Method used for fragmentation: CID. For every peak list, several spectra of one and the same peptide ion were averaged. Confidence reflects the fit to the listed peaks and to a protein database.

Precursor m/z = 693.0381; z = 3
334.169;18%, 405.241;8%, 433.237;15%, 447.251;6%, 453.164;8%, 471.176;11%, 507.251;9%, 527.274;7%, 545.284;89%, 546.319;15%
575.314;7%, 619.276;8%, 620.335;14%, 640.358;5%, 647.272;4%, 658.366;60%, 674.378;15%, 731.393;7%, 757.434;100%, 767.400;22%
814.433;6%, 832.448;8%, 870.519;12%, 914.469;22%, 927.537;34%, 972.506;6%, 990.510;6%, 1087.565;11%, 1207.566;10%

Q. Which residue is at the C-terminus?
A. Lysine [K].

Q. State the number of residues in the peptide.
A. It contains 20 residues.

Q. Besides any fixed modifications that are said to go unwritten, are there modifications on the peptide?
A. Yes. On the peptide: carbamidomethylation on C11.

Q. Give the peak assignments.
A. 545.28 (y5); 658.37 (y6); 757.43 (y7); 870.52 (y8); 927.54 (y9); 1087.57 (y10); 334.17 (b3); 433.24 (b4); 546.32 (b5); 674.38 (b6); 731.39 (b7); 832.45 (b8); 990.51 (b10); 1207.57 (b12); 527.27 (y5-H2O); 640.36 (y6-H2O); 814.43 (b8-H2O); 972.51 (b10-H2O); 405.24 (a4); 447.25 (int AYVL)

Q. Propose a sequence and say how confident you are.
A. VAYVLQGTGTC(cam)GIVLPEATK, probability 0.99

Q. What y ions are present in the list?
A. y5, y6, y7, y8, y9 and y10.

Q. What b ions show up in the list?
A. b3, b4, b5, b6, b7, b8, b10 and b12.

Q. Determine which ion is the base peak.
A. Ion y7 is the peak at m/z 757.434: the last 7 residues (VLPEATK), charge 1+.